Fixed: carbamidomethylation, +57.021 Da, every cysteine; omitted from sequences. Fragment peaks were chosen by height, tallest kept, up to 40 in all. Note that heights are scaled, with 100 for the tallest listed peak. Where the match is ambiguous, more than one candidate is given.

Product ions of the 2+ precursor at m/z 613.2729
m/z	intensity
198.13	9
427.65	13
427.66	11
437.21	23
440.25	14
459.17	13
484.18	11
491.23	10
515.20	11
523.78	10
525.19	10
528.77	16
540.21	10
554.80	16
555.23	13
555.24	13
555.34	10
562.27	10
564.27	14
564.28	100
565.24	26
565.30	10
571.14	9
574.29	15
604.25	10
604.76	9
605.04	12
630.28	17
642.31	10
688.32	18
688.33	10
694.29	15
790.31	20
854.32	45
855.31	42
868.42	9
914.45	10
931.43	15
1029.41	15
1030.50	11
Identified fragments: 1029.41 (y8), 515.20 (y8²⁺), 440.25 (b4), 540.21 (b9²⁺), 688.32 (y6-H3PO4), 931.43 (y8-H3PO4), 1030.50 (y9-H3PO4), 491.23 (b9-H3PO4²⁺), 564.28 (prec-H3PO4²⁺), 604.76 (prec-NH3²⁺)
Top hit: PVDKS[Phospho]DDELK [0.75]

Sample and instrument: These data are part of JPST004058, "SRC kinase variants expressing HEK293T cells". Sample origin: Homo sapiens. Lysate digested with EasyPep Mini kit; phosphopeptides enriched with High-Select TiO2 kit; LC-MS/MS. The sample: strain: HEK293T; material: cell lysate; extract: TiO2 phosphopeptide enrichment. The enzyme used for digestion was trypsin.